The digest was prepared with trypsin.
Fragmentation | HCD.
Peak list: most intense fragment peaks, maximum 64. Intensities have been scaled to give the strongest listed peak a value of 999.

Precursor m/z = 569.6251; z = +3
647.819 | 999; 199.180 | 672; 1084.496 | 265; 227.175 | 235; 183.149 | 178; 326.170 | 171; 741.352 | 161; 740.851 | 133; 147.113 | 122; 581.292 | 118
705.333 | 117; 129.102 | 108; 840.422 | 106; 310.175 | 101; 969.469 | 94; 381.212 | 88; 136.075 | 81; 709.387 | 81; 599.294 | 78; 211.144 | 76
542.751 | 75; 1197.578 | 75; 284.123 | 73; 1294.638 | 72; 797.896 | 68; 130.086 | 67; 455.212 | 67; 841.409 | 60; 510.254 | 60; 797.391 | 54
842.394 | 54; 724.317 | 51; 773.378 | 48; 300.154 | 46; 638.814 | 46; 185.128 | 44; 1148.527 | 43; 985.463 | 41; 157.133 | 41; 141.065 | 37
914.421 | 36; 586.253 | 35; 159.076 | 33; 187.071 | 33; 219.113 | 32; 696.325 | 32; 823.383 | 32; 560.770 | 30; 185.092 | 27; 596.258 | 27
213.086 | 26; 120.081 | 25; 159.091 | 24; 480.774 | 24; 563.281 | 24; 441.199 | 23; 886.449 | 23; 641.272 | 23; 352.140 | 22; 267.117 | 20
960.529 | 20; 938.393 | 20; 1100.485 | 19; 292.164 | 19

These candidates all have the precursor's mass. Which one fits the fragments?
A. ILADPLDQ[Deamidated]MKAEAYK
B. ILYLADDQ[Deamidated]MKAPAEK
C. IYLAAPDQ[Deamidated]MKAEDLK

Option A.

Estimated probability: 99%
Labelled peaks: 129.102 y1-H2O, 130.086 y1-NH3, 136.075 imm. Y, 147.113 y1, 157.133 int LA-CO, 159.076 int AD-CO, 183.149 int PL-CO, 185.092 int DP-CO, 185.128 int LA, 187.071 int AD, 199.180 a2, 211.144 int PL, 213.086 int DP, 227.175 b2, 284.123 int ADP, 292.164 y2-H2O, 300.154 int LAD, 310.175 y2, 326.170 int DPL, 381.212 y3, 441.199 int DPLD, 455.212 int PLDQ[Deamidated], 510.254 y4, 542.751 y9^2, 563.281 y5-H2O, 581.292 y5, 586.253 int PLDQ[Deamidated]M, 599.294 y10^2, 638.814 y11-H2O^2, 647.819 y11^2, 696.325 y12-H2O^2, 705.333 y12^2, 709.387 y6, 740.851 y13^2, 741.352 y13^2 iso1, 797.391 y14^2, 797.896 y14^2 iso1, 840.422 y7, 969.469 y8, 1084.496 y9, 1197.578 y10, 1294.638 y11